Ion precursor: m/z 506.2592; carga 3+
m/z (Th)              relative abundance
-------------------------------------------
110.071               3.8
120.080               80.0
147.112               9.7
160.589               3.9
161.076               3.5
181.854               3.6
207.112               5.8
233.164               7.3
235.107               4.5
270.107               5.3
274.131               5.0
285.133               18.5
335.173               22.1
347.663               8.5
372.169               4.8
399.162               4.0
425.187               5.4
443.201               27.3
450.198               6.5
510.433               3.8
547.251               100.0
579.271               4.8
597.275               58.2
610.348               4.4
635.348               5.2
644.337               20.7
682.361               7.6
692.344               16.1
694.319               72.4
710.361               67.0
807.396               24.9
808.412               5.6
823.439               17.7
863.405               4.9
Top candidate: HFSAPGLIFPDGMK
Estimated probability: 99%
Other possibilities: none found
Mods: none
Chemical formula: C71H105N17O18S
Calculated monoisotopic mass: 1515.7544 Da
Precursor mass error: +0.9 ppm
Explained intensity: 90%
Cleavages seen: 10 of 13
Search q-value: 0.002
Observed mass: 1515.756 Da
Matched peaks:
  110.071 imm(H)
  120.080 imm(F)
  147.112 y1
  207.112 int(FS-CO)
  235.107 int(FS)
  270.107 int(PDG)
  274.131 y5++
  285.133 b2
  335.173 y3
  347.663 y6++
  372.169 b3
  425.187 b4-H2O
  443.201 b4
  450.198 y4
  547.251 y5
  579.271 b6-H2O
  597.275 b6
  682.361 a7
  692.344 b7-H2O
  694.319 y6
  710.361 b7
  807.396 y7
  823.439 b8

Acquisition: Bottom-up proteomic characterization of crude venom from the Amazonian scorpion Tityus metuendus, part of a comparison of venoms from three Amazonian scorpion species with Tityus serrulatus as reference. This dataset holds a single run of T. metuendus venom digested with the multi-enzymatic limited digestion (MELD) protocol. Venom (10 µg) reduced, alkylated, digested with trypsin/Glu-C/chymotrypsin at high and low ratios (MELD), pooled; nanoLC (HSS T3 C18) on Q Exactive Plus, positive mode, Top12 DDA. For these spectra the fragmentation method was HCD.